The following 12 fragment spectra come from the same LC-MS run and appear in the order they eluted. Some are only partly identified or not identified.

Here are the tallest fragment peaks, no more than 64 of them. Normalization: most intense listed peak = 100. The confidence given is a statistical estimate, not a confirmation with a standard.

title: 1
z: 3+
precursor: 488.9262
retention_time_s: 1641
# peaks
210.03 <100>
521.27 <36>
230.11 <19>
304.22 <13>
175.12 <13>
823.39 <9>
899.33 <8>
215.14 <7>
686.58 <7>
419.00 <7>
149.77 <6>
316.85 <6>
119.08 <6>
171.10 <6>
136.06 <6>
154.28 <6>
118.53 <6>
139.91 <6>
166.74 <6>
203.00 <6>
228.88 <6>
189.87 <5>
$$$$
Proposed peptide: TQSLVISSQSSTAR
Conf.: good, 90%
Competing matches: none in contention
Modified residues: none | Matched intensity: 27% | Bond coverage: 4 of 13 | Precursor neutral mass: 1463.757 Da | Order not shown by the fragments: T1-Q2, S3-I6, S7-Q9, S10-A13
Peak labels: 521.27 [y5]; 230.11 [b2]; 175.12 [y1]; 823.39 [y8]

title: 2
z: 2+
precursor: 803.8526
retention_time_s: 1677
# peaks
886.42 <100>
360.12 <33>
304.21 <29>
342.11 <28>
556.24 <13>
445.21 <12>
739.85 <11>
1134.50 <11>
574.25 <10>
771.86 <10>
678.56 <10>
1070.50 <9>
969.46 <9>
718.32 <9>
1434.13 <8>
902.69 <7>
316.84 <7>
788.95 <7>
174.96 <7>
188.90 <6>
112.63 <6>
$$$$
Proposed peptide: (-17.03)-QTM(+15.99)ITM(+15.99)PAENHYR
Conf.: good, 90%
Competing matches: none in contention
Modified residues: cyclisation to pyroglutamate on the N-terminus, oxidation on M3 and oxidation on M6 | Matched intensity: 65% | Bond coverage: 5 of 12 | Precursor neutral mass: 1605.691 Da | Order not shown by the fragments: Q1-M3, P7-A8, E9-R13
Peak labels: 886.42 [y7]; 360.12 [b3]; 342.11 [b3-H2O]; 556.24 [b5-H2O]; 1134.50 [y9]; 574.25 [b5]; 1070.50 [y9-CH4SO]; 969.46 [y8-CH4SO]; 718.32 [y5]

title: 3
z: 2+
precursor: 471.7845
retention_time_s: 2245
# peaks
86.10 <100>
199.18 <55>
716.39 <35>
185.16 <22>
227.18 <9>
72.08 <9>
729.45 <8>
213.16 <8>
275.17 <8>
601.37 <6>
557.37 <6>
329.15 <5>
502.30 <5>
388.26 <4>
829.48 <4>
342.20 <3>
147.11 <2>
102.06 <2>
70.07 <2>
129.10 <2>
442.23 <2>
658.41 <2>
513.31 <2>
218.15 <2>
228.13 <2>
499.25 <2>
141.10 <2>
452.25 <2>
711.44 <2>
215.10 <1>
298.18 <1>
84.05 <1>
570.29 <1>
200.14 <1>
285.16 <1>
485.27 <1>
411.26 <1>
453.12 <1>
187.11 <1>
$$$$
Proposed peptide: LIDVNLGAK
Conf.: firm, 99%
Competing matches: none in contention
Modified residues: none | Matched intensity: 80% | Bond coverage: 8 of 8 | Precursor neutral mass: 941.554 Da | Order not shown by the fragments: none
Peak labels: 86.10 [imm L/I]; 199.18 [a2]; 716.39 [y7]; 227.18 [b2]; 72.08 [imm V]; 275.17 [y3]; 601.37 [y6]; 329.15 [int DVN]; 502.30 [y5]; 388.26 [y4]; 829.48 [y8]; 342.20 [b3]; 147.11 [y1]; 129.10 [y1-H2O]; 442.23 [int IDVN]; 218.15 [y2]; 228.13 [int NL]; 215.10 [int DV]; 200.14 [y2-H2O]; 285.16 [int NLG]; 485.27 [y5-NH3]; 187.11 [int DV-CO]

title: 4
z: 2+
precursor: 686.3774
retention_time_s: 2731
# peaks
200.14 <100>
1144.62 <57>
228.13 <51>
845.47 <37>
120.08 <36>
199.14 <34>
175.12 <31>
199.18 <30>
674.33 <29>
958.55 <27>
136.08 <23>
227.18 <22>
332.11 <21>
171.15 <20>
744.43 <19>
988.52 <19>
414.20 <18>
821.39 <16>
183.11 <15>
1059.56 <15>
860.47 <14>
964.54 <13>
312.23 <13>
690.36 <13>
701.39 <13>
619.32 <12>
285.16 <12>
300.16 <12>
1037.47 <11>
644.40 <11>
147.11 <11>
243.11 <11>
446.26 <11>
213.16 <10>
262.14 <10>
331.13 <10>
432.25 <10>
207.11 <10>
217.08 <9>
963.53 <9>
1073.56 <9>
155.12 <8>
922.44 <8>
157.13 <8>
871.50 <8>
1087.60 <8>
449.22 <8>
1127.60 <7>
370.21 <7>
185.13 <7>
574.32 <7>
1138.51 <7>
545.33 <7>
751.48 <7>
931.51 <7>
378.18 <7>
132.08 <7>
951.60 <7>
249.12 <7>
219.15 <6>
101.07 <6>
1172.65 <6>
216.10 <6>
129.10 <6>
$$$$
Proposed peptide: NLGEITGLQAIDK
Conf.: firm, 99%
Competing matches: none in contention
Modified residues: none | Matched intensity: 40% | Bond coverage: 9 of 12 | Precursor neutral mass: 1370.740 Da | Order not shown by the fragments: N1-L2, G7-L8, A10-I11
Peak labels: 200.14 [a2]; 1144.62 [y11]; 228.13 [b2]; 845.47 [y8]; 958.55 [y9]; 744.43 [y7]; 414.20 [b4]; 285.16 [b3]; 300.16 [int LGE]; 147.11 [y1]; 446.26 [y4]; 262.14 [y2]; 1087.60 [y10]; 1127.60 [y11-NH3]; 370.21 [int GLQA]; 574.32 [y5]; 101.07 [imm Q]; 129.10 [y1-H2O]

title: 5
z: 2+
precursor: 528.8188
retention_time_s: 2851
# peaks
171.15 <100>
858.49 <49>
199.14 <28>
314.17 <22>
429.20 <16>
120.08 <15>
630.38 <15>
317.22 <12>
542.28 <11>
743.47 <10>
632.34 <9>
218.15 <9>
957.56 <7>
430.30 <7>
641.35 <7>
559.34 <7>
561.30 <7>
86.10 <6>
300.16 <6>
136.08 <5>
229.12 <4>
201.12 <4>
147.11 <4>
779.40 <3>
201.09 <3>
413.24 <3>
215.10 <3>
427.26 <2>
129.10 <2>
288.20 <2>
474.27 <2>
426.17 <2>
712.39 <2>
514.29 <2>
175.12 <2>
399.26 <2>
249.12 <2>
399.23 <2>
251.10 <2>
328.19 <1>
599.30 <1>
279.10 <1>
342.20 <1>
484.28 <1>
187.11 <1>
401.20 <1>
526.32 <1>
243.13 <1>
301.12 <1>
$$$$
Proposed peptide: VVDLAEIVAK
Conf.: firm, 99%
Competing matches: none in contention
Modified residues: none | Matched intensity: 81% | Bond coverage: 9 of 9 | Precursor neutral mass: 1055.623 Da | Order not shown by the fragments: none
Peak labels: 171.15 [a2]; 858.49 [y8]; 199.14 [b2]; 314.17 [b3]; 429.20 [int DLAE]; 630.38 [y6]; 317.22 [y3]; 743.47 [y7]; 218.15 [y2]; 957.56 [y9]; 430.30 [y4]; 559.34 [y5]; 86.10 [imm L/I]; 300.16 [int DLA]; 229.12 [int DL]; 201.12 [y2-NH3]; 147.11 [y1]; 201.09 [int AE]; 413.24 [int AEIV]; 215.10 [int VD]; 427.26 [b4]; 129.10 [y1-H2O]; 399.26 [a4]; 399.23 [int VDLA]; 328.19 [int VDL]; 342.20 [int EIV]; 187.11 [int VD-CO]; 243.13 [int EI]

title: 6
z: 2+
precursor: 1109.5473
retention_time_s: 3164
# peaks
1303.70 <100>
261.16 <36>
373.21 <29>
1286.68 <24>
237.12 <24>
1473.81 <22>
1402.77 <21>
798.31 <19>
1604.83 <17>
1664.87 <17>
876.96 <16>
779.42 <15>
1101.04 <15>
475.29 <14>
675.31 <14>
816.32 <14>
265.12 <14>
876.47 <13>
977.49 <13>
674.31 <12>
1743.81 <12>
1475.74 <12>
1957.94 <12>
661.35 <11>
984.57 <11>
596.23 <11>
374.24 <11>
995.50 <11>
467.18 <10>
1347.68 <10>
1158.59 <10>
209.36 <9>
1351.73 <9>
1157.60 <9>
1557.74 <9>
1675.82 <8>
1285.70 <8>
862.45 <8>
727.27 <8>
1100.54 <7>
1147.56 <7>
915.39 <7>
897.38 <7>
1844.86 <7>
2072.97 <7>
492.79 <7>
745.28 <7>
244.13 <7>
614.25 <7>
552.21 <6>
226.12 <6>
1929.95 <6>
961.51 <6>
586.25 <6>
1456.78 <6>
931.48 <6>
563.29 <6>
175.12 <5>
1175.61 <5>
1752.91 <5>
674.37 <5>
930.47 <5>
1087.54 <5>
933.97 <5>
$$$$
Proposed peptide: TYSDFMAVPIRFEGETLNK
Conf.: firm, 99%
Competing matches: none in contention
Modified residues: none | Matched intensity: 64% | Bond coverage: 11 of 18 | Precursor neutral mass: 2217.080 Da | Order not shown by the fragments: T1-Y2, P9-E13, G14-E15, N18-K19
Peak labels: 1303.70 [y11]; 261.16 [y2]; 1286.68 [y11-NH3]; 237.12 [a2]; 1473.81 [y13]; 1402.77 [y12]; 798.31 [b7-H2O]; 876.96 [y15 2+ 13C]; 1101.04 [prec-NH3 2+]; 475.29 [y4]; 816.32 [b7]; 265.12 [b2]; 876.47 [y15 2+]; 977.49 [y17 2+]; 1743.81 [b15]; 1957.94 [b17]; 661.35 [y6]; 596.23 [b5-H2O]; 374.24 [y3]; 467.18 [b4]; 1557.74 [b13]; 1285.70 [y11-H2O]; 727.27 [b6-H2O]; 1100.54 [prec-H2O 2+]; 915.39 [b8]; 897.38 [b8-H2O]; 1844.86 [b16]; 745.28 [b6]; 244.13 [y2-NH3]; 614.25 [b5]; 1929.95 [a17]; 586.25 [a5]; 1456.78 [y13-NH3]; 933.97 [y16 2+]
Probable co-eluting peptide: VDSQLAEGASLSEAWSTIPEK [z=2] - 373.21 [y3]; 674.37 [y6]; 931.48 [y8]; 1147.56 [y10]; 1347.68 [y12]; 1475.74 [y14]; 1675.82 [y16]

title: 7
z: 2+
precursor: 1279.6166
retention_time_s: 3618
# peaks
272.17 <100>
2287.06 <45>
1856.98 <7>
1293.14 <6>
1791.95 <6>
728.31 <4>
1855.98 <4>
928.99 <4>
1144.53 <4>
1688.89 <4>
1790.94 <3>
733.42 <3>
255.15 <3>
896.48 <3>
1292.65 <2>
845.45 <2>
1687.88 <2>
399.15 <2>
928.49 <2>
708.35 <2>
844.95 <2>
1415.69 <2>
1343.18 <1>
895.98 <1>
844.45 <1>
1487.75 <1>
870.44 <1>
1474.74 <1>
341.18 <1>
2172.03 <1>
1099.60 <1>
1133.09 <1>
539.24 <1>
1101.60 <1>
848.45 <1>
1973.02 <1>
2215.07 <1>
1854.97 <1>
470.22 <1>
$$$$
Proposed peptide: GYISPYFVTDAERMEAVLEDPR
Conf.: tentative, 60%
Competing matches: none in contention
Precursor neutral mass: 2557.219 Da
Peak labels: 272.17 [y2]; 2287.06 [b20]; 255.15 [y2-NH3]; 708.35 [y12 2+]; 1415.69 [y12]; 2172.03 [b19]

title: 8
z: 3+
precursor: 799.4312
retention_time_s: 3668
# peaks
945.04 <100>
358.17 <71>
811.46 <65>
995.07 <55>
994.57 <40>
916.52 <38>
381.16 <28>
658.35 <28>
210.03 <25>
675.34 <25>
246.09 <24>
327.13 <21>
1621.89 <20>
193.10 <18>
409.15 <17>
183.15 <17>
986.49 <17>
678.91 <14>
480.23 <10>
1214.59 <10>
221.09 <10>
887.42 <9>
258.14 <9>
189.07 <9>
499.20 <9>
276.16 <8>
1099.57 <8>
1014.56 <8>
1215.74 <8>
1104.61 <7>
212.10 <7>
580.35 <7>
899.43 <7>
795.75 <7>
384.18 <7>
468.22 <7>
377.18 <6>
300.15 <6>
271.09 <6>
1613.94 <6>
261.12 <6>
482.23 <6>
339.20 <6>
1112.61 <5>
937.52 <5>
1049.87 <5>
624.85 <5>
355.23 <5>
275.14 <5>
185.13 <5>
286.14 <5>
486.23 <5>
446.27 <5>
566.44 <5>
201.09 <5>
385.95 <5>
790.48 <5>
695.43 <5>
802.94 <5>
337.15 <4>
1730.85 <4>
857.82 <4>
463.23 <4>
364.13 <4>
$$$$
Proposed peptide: GMGYVGPIPGVLRPVLDWNVEK
Conf.: good, 90%
Competing matches: none in contention
Modified residues: none | Matched intensity: 54% | Bond coverage: 9 of 21 | Precursor neutral mass: 2395.272 Da | Order not shown by the fragments: G1-M2, P7-I8, P9-R13, P14-D17, W18-V20, E21-K22
Peak labels: 945.04 [y17 2+]; 811.46 [y14 2+]; 995.07 [y18 2+ 13C]; 994.57 [y18 2+]; 916.52 [y16 2+]; 381.16 [a4]; 675.34 [y5]; 246.09 [b3]; 1621.89 [y14]; 193.10 [int GY-CO]; 409.15 [b4]; 221.09 [int GY]; 258.14 [y2-H2O]; 189.07 [b2]; 276.16 [y2]; 1099.57 [y9]; 1104.61 [y20 2+]; 377.18 [int GYVG]; 802.94 [y14-NH3 2+]

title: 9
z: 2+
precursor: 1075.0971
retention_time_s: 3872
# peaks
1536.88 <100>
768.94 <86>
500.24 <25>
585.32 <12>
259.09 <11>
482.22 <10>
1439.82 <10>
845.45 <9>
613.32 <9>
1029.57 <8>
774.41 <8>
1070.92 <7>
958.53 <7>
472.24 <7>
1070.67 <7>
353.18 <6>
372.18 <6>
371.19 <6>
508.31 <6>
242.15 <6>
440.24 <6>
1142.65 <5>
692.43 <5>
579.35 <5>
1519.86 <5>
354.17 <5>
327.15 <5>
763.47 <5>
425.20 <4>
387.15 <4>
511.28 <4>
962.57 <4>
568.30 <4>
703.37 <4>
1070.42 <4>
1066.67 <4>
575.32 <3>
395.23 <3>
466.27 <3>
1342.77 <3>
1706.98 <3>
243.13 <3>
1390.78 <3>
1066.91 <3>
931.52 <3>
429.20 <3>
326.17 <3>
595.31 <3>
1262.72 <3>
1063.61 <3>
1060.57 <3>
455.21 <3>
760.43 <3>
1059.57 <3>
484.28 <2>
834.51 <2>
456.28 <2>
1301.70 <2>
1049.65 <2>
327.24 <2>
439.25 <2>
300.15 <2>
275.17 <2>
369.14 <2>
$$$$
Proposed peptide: EEIAGLPPSLLALAAQTAQQK
Conf.: firm, 99%
Competing matches: none in contention
Modified residues: none | Matched intensity: 76% | Bond coverage: 15 of 20 | Precursor neutral mass: 2148.180 Da | Order not shown by the fragments: S9-L10, T17-Q19, Q20-K21
Peak labels: 1536.88 [y15]; 768.94 [y15 2+]; 500.24 [b5]; 585.32 [a6]; 259.09 [b2]; 482.22 [b5-H2O]; 1439.82 [y14]; 845.45 [y8]; 613.32 [b6]; 1029.57 [y10]; 774.41 [y7]; 958.53 [y9]; 472.24 [a5]; 372.18 [b3]; 371.19 [int EIAG]; 508.31 [int PPSLL]; 242.15 [int IAG]; 1142.65 [y11]; 579.35 [int PPSLLA]; 1519.86 [y15-NH3]; 354.17 [b3-H2O]; 425.20 [b4-H2O]; 703.37 [y6]; 575.32 [y5]; 395.23 [int LPPS]; 1342.77 [y13]; 1706.98 [y17]; 243.13 [int EI]; 595.31 [b6-H2O]; 760.43 [y15-NH3 2+]; 275.17 [y2]

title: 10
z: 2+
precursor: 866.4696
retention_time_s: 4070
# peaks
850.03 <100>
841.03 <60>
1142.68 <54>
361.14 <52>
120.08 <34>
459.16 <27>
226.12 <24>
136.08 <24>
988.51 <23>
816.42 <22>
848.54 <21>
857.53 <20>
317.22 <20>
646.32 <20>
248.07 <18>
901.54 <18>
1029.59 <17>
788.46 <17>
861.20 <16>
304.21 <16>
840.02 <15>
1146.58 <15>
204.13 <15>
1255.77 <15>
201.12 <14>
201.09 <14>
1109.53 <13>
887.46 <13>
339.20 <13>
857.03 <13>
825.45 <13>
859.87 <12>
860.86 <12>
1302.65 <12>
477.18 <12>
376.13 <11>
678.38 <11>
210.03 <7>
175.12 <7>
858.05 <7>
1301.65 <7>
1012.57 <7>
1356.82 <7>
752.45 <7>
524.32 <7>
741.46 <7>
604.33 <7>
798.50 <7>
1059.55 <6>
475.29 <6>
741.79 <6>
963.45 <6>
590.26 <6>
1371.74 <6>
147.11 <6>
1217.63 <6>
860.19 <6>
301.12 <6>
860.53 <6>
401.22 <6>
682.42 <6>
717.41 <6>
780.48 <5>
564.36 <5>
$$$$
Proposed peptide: SC(+57.02)QTILQLALENLTK
Conf.: firm, 99%
Competing matches: none in contention
Modified residues: carbamidomethylation on C2 | Matched intensity: 23% | Bond coverage: 11 of 14 | Precursor neutral mass: 1730.925 Da | Order not shown by the fragments: S1-C2, N12-T14
Peak labels: 1142.68 [y10]; 459.16 [b4-H2O]; 248.07 [b2]; 901.54 [y8]; 1029.59 [y9]; 788.46 [y7]; 1255.77 [y11]; 477.18 [b4]; 376.13 [b3]; 1012.57 [y9-NH3]; 1356.82 [y12]; 604.33 [y5]; 475.29 [y4]; 590.26 [b5]; 147.11 [y1]; 717.41 [y6]

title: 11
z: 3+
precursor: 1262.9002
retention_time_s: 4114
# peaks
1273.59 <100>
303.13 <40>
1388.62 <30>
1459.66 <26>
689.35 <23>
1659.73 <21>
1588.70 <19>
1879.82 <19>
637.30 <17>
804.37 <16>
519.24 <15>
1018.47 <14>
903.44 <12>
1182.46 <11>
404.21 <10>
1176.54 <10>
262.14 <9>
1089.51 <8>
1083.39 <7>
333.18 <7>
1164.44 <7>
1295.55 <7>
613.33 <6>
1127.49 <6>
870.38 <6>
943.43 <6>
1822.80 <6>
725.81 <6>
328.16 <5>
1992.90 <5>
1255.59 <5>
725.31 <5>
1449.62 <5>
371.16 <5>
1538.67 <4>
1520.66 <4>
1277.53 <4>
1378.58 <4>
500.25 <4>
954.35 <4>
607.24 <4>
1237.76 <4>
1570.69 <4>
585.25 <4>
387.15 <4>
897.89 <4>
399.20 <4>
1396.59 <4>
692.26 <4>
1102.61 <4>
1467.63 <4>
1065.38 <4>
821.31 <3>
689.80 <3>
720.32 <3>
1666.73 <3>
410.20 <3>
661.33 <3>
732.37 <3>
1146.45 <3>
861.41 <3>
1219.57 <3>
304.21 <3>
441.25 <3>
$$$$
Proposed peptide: MTSEGADFDEVLTAAQQLGYAEADPSADVDGLDAADK
Conf.: firm, 99%
Competing matches: none in contention
Modified residues: none | Matched intensity: 80% | Bond coverage: 27 of 36 | Precursor neutral mass: 3785.679 Da | Order not shown by the fragments: M1-D7, F8-D9, G31-L32, D36-K37
Peak labels: 1273.59 [y13]; 1388.62 [y14]; 1459.66 [y15]; 689.35 [y7]; 1659.73 [y17]; 1588.70 [y16]; 1879.82 [y19]; 637.30 [y13 2+]; 804.37 [y8]; 519.24 [y5]; 1018.47 [y10]; 903.44 [y9]; 1182.46 [b11]; 404.21 [y4]; 1176.54 [y12]; 262.14 [y2]; 1089.51 [y11]; 1083.39 [b10]; 333.18 [y3]; 1164.44 [b11-H2O]; 1295.55 [b12]; 1822.80 [y18]; 328.16 [int AQQ]; 1992.90 [y20]; 1255.59 [y13-H2O]; 1449.62 [b14-H2O]; 371.16 [int ADPS]; 1538.67 [b15]; 1520.66 [b15-H2O]; 1277.53 [b12-H2O]; 1378.58 [b13-H2O]; 954.35 [b9]; 1570.69 [y16-H2O]; 585.25 [int PSADVD]; 387.15 [int AEAD]; 399.20 [int AAQQ]; 1396.59 [b13]; 692.26 [b7]; 1467.63 [b14]; 1065.38 [b10-H2O]; 821.31 [b8-H2O]; 1666.73 [b16]; 441.25 [int AQQL]

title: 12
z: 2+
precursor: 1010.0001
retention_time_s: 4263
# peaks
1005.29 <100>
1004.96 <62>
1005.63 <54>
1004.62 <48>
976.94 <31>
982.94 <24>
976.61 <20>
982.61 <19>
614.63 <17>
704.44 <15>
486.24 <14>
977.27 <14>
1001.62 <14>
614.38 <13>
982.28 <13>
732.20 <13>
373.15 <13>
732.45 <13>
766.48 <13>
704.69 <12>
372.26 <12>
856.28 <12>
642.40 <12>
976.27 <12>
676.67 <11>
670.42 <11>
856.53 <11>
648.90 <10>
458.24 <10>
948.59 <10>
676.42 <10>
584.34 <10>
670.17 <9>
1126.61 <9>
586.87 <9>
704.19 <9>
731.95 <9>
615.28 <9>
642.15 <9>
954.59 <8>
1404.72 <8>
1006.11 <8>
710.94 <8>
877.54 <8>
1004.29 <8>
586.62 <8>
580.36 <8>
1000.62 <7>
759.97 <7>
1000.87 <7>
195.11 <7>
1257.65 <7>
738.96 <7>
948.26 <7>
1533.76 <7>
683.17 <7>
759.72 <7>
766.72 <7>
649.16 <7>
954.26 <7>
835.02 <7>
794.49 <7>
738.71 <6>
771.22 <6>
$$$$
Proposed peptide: (-17.03)-QNFIEFMDSLNLPDPKK
Conf.: good, 90%
Competing matches: none in contention
Modified residues: cyclisation to pyroglutamate on the N-terminus | Matched intensity: 11% | Bond coverage: 7 of 16 | Precursor neutral mass: 2017.986 Da | Order not shown by the fragments: Q1-F3, D8-L12, P13-D14, P15-K17
Peak labels: 486.24 [b4]; 373.15 [b3]; 372.26 [y3]; 458.24 [a4]; 584.34 [y5]; 1126.61 [y10]; 615.28 [b5]; 1404.72 [y12]; 1257.65 [y11]; 1533.76 [y13]

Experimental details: Biological source: Synechocystis sp. PCC 6803 substr. GT-I. The study asks why oscillating transcription under day-night cycles does not translate into oscillating protein levels in cyanobacteria. Synechocystis sp. PCC 6803 was grown in a turbidostat photobioreactor under an artificial sinusoidal day-night light regime and sampled at five diurnal time points in duplicate. The runs are the shotgun proteomics layer of a transcriptome, translatome and proteome comparison. Conditions of this sample: strain: PCC 6803 substrain GT-I; material: cells; medium: BG-11; setting: turbidostat photobioreactor, artificial day-night light regime, 7% CO2. The proteins underwent trypsin digestion. These are HCD spectra acquired on Q Exactive HF.